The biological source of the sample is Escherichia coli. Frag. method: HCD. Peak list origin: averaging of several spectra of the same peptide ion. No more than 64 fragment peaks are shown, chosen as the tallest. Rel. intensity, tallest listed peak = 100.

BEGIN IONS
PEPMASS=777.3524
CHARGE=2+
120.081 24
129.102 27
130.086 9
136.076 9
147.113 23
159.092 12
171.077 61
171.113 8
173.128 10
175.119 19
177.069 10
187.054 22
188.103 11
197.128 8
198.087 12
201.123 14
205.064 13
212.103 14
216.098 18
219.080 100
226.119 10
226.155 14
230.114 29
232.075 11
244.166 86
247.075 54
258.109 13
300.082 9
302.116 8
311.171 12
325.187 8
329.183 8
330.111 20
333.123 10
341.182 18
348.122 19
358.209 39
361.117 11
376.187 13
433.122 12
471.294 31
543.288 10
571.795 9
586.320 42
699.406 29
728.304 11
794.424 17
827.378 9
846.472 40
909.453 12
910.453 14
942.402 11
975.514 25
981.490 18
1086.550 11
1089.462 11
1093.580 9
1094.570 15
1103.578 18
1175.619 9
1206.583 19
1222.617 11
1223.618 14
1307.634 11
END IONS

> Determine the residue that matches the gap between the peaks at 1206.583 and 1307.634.
Observed 101.051, residue mass 101.048, matched to threonine (T).

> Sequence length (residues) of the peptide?
Peptide length = 13 residues.

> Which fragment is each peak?
mz,ion
120.081,imm. F
129.102,y1-H2O
130.086,y1-NH3
147.113,y1
177.069,internal TC-CO
187.054,internal TC-H2O
205.064,internal TC
212.103,internal NP
219.080,a2
226.155,y2-H2O
230.114,internal QE-CO
232.075,internal CQ
244.166,y2
247.075,b2
258.109,internal QE
325.187,internal LNP
330.111,b3-H2O
333.123,internal TCQ
341.182,y3-NH3
348.122,b3
358.209,y3
361.117,internal CQE
376.187,internal FID
433.122,b4-H2O
471.294,y4
543.288,y9-H2O 2+
586.320,y5
699.406,y6
846.472,y7
975.514,y8
1086.550,y9-NH3
1103.578,y9
1206.583,y10
1307.634,y11

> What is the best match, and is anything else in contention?
DMTCQEFIDLNPK
Match confidence: very strong, 99%

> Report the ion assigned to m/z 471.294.
m/z 471.294 is y4: the last 4 residues (LNPK), charge 1+.

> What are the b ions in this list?
b2 and b3.

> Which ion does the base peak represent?
The peak at m/z 219.080 is assigned to a2, which represents the first 2 residues (DM), charge 1+, minus CO.

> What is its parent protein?
Acid stress chaperone HdeB (hdeB, P0AET2), residues 36 to 48.